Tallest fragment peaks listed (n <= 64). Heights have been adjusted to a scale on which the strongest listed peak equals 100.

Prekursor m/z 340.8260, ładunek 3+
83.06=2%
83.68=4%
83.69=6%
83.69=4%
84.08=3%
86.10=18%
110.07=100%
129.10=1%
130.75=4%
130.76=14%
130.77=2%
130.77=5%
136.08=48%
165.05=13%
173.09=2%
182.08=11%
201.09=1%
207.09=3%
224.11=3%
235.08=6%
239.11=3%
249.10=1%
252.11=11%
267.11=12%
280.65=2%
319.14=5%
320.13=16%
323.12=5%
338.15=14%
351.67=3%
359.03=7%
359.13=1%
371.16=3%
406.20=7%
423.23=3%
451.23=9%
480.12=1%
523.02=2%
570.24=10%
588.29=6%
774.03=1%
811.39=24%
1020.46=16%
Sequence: HEALHNHY
Confidence in the match: 0.99
Could also be: -
PTMs: none; Theoretical neutral mass: 1019.4573 Da; Precursor mass error: -1.1 ppm; Explained intensity: 71%; Backbone bonds with an ion: 6 of 7; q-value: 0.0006
Interpreted peaks: 86.10 (imm L/I); 110.07 (imm H); 136.08 (imm Y); 173.09 (EA-CO internal); 182.08 (y1); 201.09 (EA internal); 224.11 (HN-CO internal); 239.11 (a2); 249.10 (b2-H2O); 252.11 (HN internal); 267.11 (b2); 319.14 (y2); 320.13 (b3-H2O); 338.15 (b3); 351.67 (b6²⁺); 423.23 (a4); 451.23 (b4); 570.24 (y4); 588.29 (b5); 1020.46 (precursor)

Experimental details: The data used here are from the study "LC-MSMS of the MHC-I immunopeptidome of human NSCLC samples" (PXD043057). The sample was obtained from Homo sapiens. Sample details: material: lung tumor tissue; clinical group: non-small cell lung carcinoma; extract: MHC class I immunoprecipitation (W6/32), eluted peptides. Protease: none. The mass spectrometer was orbitrap.